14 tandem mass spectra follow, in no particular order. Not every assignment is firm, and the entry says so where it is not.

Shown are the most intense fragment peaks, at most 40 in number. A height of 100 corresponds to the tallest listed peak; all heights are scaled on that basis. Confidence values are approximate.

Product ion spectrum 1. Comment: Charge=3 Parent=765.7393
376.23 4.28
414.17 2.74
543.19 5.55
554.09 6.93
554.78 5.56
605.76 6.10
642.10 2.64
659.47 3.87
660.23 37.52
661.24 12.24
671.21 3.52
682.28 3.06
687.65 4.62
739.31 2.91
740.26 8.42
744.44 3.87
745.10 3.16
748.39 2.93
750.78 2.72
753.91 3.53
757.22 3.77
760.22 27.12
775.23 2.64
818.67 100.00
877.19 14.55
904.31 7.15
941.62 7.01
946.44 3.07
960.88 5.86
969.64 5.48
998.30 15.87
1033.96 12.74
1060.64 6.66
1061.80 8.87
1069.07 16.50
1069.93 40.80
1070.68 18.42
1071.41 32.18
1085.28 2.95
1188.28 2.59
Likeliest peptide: (tmt)-ALEQFLQEYFDGNLK(tmt) and a sodium ion in place of a proton (+21.982 Da), position not fixed by the fragments
Confidence: probable
Other candidates: none found
Ions assigned:
| m/z | ion |
|---|---|
| 376.23 | y1 |
| 414.17 | b2 |
| 605.76 | b8 2+ |
| 660.23 | y4 |
| 661.24 | y4 iso1 |
| 671.21 | b4 |
| 739.31 | y10 2+ |
| 775.23 | y5 |
| 818.67 | b11 2+ |
| 877.19 | y12 2+ |
| 941.62 | y13 2+ |
| 998.30 | y14 2+ |

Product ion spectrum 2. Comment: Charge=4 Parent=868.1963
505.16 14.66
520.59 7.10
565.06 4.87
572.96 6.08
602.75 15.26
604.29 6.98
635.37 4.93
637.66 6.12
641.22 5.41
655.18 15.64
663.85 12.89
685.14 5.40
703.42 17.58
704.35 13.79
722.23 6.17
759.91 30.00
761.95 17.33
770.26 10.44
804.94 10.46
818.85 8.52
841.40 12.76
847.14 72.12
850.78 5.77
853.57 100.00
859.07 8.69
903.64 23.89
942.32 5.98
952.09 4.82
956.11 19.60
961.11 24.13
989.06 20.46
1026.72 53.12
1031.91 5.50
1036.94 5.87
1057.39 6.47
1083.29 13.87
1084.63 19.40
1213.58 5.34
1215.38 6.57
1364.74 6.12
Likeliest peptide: (tmt)-IQAIDATDSC(cam)IMDIGLDHMVGLEHVEK(tmt) as its M+1 isotope
Confidence: secure
Other candidates: none found
Ions assigned:
| m/z | ion |
|---|---|
| 505.16 | y2 |
| 520.59 | y7 2+ |
| 565.06 | y13 3+ |
| 602.75 | y14 3+ |
| 604.29 | y3 |
| 641.22 | y15 3+ |
| 655.18 | b4 |
| 722.23 | y17 3+ |
| 761.95 | y11 2+ |
| 770.26 | b5 |
| 804.94 | y19 3+ |
| 818.85 | y12 2+ |
| 841.40 | b6 |
| 847.14 | y13 2+ |
| 903.64 | y14 2+ |
| 942.32 | b7 |
| 952.09 | y15-H2O 2+ |
| 961.11 | y15 2+ |
| 989.06 | b25 3+ |
| 1026.72 | y16 2+ |
| 1057.39 | b8 |
| 1083.29 | y17 2+ |
| 1364.74 | b23 2+ |

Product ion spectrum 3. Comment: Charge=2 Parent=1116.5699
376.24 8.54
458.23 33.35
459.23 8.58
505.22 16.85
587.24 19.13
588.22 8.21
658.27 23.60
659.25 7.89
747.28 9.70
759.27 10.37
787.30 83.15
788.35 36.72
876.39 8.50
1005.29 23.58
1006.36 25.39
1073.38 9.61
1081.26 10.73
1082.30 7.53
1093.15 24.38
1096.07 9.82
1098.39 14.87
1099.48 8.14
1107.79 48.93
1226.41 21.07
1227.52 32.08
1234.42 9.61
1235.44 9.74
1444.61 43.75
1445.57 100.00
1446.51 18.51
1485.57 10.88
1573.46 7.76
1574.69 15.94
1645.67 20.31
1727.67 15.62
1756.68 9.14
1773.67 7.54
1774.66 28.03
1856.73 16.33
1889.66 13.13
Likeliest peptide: (tmt)-IDEAEPLN(deam)DEELEEK(tmt)
Confidence: favoured
Other candidates: (tmt)-IDEAEPLNDEELEEK(tmt) as its M+1 isotope (outside chance)
Ions assigned for the first candidate:
| m/z | ion |
|---|---|
| 376.24 | y1 |
| 458.23 | b2 |
| 459.23 | b2 iso1 |
| 505.22 | y2 |
| 587.24 | b3 |
| 588.22 | b3 iso1 |
| 658.27 | b4 |
| 659.25 | b4 iso1 |
| 747.28 | y4 |
| 759.27 | a5 |
| 787.30 | b5 |
| 788.35 | b5 iso1 |
| 876.39 | y5 |
| 1005.29 | y6 |
| 1107.79 | parent-H2O 2+ |
| 1227.52 | b9 |
| 1235.44 | y8 |
| 1445.57 | y10 |
| 1446.51 | y10 iso1 |
| 1485.57 | b11 |
| 1574.69 | y11 |
| 1645.67 | y12 |
| 1727.67 | b13 |
| 1756.68 | y13-H2O |
| 1774.66 | y13 |
| 1856.73 | b14 |
| 1889.66 | y14 |

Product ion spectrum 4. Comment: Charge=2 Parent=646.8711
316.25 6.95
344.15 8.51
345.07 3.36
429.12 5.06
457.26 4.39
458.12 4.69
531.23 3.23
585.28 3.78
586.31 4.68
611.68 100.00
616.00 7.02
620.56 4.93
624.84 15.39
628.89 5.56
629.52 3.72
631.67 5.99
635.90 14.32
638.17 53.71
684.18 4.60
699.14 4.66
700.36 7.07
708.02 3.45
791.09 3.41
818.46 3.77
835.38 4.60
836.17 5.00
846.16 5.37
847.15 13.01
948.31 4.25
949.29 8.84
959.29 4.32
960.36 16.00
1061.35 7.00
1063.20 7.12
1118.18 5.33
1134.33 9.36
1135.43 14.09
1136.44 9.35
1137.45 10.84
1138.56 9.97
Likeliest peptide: (tmt)-NLQNFITGR as its M+1 isotope
Confidence: probable
Other candidates: none found
Ions assigned:
| m/z | ion |
|---|---|
| 344.15 | b1 |
| 457.26 | b2 |
| 585.28 | b3 |
| 638.17 | parent-NH3 2+ |
| 835.38 | y7 |

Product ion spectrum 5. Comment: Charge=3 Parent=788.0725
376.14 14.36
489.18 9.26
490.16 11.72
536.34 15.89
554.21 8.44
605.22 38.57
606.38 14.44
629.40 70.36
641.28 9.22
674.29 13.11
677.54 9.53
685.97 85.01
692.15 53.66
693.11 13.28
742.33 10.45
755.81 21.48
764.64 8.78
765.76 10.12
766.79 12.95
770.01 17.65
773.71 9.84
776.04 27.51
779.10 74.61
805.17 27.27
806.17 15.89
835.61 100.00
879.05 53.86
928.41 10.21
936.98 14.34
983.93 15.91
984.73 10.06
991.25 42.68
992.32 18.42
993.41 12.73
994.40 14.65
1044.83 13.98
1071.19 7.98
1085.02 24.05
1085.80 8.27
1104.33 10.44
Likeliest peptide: (tmt)-NPLSTSNQWLWISDDTVR as its M+1 isotope
Confidence: secure
Other candidates: none found
Ions assigned:
| m/z | ion |
|---|---|
| 490.16 | y4 |
| 554.21 | b3 |
| 605.22 | y5 |
| 606.38 | y5 iso1 |
| 629.40 | b9 2+ |
| 641.28 | b4 |
| 685.97 | b10 2+ |
| 692.15 | y6 |
| 693.11 | y6 iso1 |
| 742.33 | b5 |
| 766.79 | y12 2+ |
| 770.01 | b11-H2O 2+ |
| 779.10 | b11 2+ |
| 805.17 | y7 |
| 806.17 | y7 iso1 |
| 835.61 | b12 2+ |
| 879.05 | b13 2+ |
| 991.25 | y8 |
| 992.32 | y8 iso1 |
| 1044.83 | b16 2+ |
| 1071.19 | b8 |
| 1085.02 | b17-H2O 2+ |
| 1104.33 | y9 |

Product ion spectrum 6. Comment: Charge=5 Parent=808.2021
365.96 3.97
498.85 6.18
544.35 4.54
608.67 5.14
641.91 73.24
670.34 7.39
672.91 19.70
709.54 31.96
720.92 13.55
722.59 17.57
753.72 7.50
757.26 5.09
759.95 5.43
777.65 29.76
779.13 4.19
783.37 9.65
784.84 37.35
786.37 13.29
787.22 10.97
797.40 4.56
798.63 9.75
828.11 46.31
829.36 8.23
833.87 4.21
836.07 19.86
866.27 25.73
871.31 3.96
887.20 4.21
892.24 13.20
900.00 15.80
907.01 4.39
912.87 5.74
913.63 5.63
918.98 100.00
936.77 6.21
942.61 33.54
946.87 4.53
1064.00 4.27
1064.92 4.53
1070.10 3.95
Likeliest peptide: (tmt)-APETEAPASQAGTDEPEPEGTAVQVQENQDTRPK(tmt) as its M+1 isotope
Confidence: probable
Other candidates: none found
Ions assigned:
| m/z | ion |
|---|---|
| 365.96 | y4 2+ |
| 544.35 | y7 2+ |
| 641.91 | b11 2+ |
| 672.91 | y9 2+ |
| 709.54 | y17 3+ |
| 720.92 | b13 2+ |
| 722.59 | y10 2+ |
| 757.26 | b5 |
| 784.84 | y19 3+ |
| 786.37 | y11 2+ |
| 828.11 | y20 3+ |
| 836.07 | y12 2+ |
| 866.27 | y21 3+ |
| 900.00 | y22 3+ |
| 918.98 | y23 3+ |
| 942.61 | y24 3+ |

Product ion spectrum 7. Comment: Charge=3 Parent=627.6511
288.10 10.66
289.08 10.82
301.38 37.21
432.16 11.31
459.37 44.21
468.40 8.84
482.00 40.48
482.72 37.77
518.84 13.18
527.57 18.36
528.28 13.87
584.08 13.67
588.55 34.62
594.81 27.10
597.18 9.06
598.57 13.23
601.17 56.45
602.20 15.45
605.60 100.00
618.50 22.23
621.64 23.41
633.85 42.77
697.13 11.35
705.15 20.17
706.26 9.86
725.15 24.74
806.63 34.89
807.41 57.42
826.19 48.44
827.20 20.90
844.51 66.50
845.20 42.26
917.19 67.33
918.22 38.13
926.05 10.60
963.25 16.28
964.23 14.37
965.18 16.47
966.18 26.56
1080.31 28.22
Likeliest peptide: (tmt)-TGPVLEHPDC(cam)LPC(cam)R as its M+1 isotope
Confidence: favoured
Other candidates: none found
Ions assigned:
| m/z | ion |
|---|---|
| 432.16 | y3 |
| 459.37 | y7 2+ |
| 482.00 | b7 2+ |
| 527.57 | y8 2+ |
| 584.08 | b4 |
| 588.55 | b9 2+ |
| 697.13 | b5 |
| 705.15 | y5 |
| 706.26 | y5 iso1 |
| 725.15 | b11 2+ |
| 826.19 | b6 |
| 827.20 | b6 iso1 |
| 844.51 | b13-H2O 2+ |
| 917.19 | y7 |
| 918.22 | y7 iso1 |
| 963.25 | b7 |

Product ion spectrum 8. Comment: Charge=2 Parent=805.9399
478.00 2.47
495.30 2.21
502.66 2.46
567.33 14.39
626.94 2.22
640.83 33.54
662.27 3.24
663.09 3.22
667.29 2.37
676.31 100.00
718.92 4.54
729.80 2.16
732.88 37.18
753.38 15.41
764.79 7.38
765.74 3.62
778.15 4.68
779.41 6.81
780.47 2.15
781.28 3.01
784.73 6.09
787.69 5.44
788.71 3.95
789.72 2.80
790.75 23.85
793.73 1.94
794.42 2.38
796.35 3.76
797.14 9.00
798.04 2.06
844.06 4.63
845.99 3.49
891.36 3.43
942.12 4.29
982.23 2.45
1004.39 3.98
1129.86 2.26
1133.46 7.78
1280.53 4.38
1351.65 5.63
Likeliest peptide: (tmt)-HQPADLLEFALQ
Confidence: secure
Other candidates: none found
Ions assigned:
| m/z | ion |
|---|---|
| 495.30 | b2 |
| 567.33 | b8 2+ |
| 640.83 | b9 2+ |
| 676.31 | b10 2+ |
| 732.88 | b11 2+ |
| 778.15 | b5 |
| 797.14 | parent-H2O 2+ |
| 891.36 | b6 |
| 1004.39 | b7 |
| 1133.46 | b8 |
| 1280.53 | b9 |
| 1351.65 | b10 |

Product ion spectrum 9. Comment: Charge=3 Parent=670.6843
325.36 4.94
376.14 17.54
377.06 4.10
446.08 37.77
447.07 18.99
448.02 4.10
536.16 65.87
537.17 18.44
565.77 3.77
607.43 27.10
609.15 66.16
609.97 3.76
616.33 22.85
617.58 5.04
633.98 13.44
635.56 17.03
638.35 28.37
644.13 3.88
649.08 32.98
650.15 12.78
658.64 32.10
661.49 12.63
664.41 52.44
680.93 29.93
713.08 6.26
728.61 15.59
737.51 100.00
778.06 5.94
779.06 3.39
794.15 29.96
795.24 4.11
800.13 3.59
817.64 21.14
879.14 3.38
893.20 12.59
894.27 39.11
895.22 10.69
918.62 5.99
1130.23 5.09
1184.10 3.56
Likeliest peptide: (tmt)-VQGAQSSDQTEIC(cam)K(tmt) as its M+1 isotope
Confidence: secure
Other candidates: none found
Ions assigned:
| m/z | ion |
|---|---|
| 325.36 | y3 2+ |
| 376.14 | y1 |
| 377.06 | y1 iso1 |
| 536.16 | y2 |
| 537.17 | y2 iso1 |
| 565.77 | b9 2+ |
| 607.43 | b10-H2O 2+ |
| 616.33 | b10 2+ |
| 649.08 | y3 |
| 650.15 | y3 iso1 |
| 664.41 | parent-H2O 3+ |
| 680.93 | b11 2+ |
| 728.61 | b12-H2O 2+ or b12-NH3 2+ |
| 737.51 | b12 2+ |
| 778.06 | y4 |
| 779.06 | y4 iso1 |
| 800.13 | b6 |
| 817.64 | b13 2+ |
| 879.14 | y5 |
| 1130.23 | b9 |

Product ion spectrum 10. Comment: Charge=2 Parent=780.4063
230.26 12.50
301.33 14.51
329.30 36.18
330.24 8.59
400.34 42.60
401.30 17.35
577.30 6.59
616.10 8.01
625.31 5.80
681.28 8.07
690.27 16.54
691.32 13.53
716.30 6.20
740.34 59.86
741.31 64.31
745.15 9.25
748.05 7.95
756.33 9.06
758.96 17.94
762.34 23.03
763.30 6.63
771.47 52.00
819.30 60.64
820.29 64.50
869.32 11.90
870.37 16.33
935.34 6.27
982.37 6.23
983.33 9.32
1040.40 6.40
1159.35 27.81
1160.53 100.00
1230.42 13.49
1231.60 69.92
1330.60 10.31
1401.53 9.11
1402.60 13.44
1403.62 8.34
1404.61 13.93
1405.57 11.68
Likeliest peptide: (tmt)-VAPQDELGSGGGSR as its M+1 isotope
Confidence: probable
Other candidates: none found
Ions assigned:
| m/z | ion |
|---|---|
| 301.33 | a1 |
| 329.30 | b1 |
| 400.34 | b2 |
| 577.30 | y7 |
| 616.10 | y13 2+ |
| 625.31 | b4 |
| 690.27 | y8 |
| 740.34 | b5 |
| 819.30 | y9 |
| 869.32 | b6 |
| 982.37 | b7 |
| 1159.35 | y12 |
| 1230.42 | y13 |

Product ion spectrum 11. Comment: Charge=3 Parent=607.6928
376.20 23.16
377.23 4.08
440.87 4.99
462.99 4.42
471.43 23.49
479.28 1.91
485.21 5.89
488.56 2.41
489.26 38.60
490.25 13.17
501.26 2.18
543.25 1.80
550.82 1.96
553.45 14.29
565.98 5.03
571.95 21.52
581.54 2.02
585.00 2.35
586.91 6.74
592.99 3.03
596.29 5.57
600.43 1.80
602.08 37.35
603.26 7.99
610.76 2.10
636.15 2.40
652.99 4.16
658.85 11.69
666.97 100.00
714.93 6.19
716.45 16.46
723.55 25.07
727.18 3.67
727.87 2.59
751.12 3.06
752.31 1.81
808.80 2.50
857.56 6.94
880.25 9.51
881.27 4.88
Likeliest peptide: (tmt)-H(cam)LVDEPQNLIK(tmt)
Confidence: favoured
Other candidates: (tmt)-HLVD(cam)EPQNLIK(tmt) (outside chance)
Ions assigned for the first candidate:
| m/z | ion |
|---|---|
| 376.20 | y1 |
| 377.23 | y1 iso1 |
| 440.87 | b5 2+ |
| 471.43 | y6 2+ |
| 489.26 | y2 |
| 490.25 | y2 iso1 |
| 553.45 | b7 2+ |
| 666.97 | b9 2+ |
| 716.45 | y4 |
| 723.55 | b10 2+ |
| 880.25 | b5 |
| 881.27 | b5 iso1 |

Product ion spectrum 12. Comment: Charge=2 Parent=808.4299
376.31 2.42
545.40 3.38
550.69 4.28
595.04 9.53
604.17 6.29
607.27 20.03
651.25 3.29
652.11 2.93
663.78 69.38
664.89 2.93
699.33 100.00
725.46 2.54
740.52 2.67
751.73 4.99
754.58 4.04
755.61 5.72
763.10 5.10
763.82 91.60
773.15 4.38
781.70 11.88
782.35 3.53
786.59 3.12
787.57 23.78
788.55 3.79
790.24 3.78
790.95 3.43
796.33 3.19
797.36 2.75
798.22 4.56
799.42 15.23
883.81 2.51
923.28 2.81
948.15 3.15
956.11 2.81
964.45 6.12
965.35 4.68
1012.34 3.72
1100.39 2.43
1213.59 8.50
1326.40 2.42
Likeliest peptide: (tmt)-GPGYPQAEALLAEA
Confidence: probable
Other candidates: none found
Ions assigned:
| m/z | ion |
|---|---|
| 604.17 | b4 |
| 787.57 | y8 |
| 788.55 | y8 iso1 |
| 799.42 | parent-H2O 2+ |
| 1100.39 | b9 |
| 1213.59 | b10 |

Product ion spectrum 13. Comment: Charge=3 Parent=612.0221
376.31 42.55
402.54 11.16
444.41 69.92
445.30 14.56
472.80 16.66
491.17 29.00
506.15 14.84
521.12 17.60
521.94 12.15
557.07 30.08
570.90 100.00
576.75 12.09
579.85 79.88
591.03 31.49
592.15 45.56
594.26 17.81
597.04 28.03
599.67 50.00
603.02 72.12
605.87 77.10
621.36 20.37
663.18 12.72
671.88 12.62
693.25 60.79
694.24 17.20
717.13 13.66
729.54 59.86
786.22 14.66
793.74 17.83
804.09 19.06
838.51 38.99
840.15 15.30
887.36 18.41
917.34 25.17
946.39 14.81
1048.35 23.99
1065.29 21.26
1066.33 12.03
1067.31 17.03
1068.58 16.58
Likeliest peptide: (tmt)-RLTSAEGPVTTDK(tmt) as its M+1 isotope
Confidence: secure
Other candidates: none found
Ions assigned:
| m/z | ion |
|---|---|
| 376.31 | y1 |
| 444.41 | b6 2+ |
| 472.80 | b7 2+ |
| 491.17 | y2 |
| 521.12 | b8 2+ |
| 570.90 | b9 2+ |
| 592.15 | y3 |
| 605.87 | parent-H2O 3+ |
| 621.36 | b10 2+ |
| 671.88 | b11 2+ |
| 693.25 | y4 |
| 694.24 | y4 iso1 |
| 729.54 | b12 2+ |
| 887.36 | b6 |
| 946.39 | y7 |

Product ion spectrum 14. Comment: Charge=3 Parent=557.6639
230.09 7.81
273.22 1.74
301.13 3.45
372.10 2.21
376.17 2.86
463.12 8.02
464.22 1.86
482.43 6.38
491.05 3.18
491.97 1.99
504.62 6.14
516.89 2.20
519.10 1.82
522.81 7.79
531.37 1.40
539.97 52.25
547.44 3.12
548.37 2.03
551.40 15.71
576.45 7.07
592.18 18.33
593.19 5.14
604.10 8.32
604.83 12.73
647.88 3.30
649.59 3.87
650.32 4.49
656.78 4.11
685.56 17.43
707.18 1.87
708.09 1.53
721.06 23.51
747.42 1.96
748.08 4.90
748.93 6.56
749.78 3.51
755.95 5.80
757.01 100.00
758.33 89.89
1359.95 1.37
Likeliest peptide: (tmt)-AAFSK(tmt)DESK(tmt) as its M+1 isotope
Confidence: secure
Other candidates: none found
Ions assigned:
| m/z | ion |
|---|---|
| 301.13 | b1 |
| 372.10 | b2 |
| 376.17 | y1 |
| 463.12 | y2 |
| 464.22 | y2 iso1 |
| 482.43 | b5 2+ |
| 491.05 | a3 |
| 519.10 | b3 |
| 539.97 | b6 2+ |
| 551.40 | parent-H2O 3+ |
| 576.45 | y6 2+ |
| 592.18 | y3 |
| 593.19 | y3 iso1 |
| 604.83 | b7 2+ |
| 647.88 | b8 2+ |
| 650.32 | y7 2+ |
| 685.56 | y8 2+ |
| 707.18 | y4 |

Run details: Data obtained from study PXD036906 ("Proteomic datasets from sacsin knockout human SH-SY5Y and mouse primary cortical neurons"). Derived from Mus musculus. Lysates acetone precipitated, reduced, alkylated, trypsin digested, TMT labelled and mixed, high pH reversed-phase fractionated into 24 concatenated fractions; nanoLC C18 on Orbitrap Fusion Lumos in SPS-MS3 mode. Cleaved with trypsin. The fragments were produced by CID. Expect fragment mass errors of up to 0.5 m/z.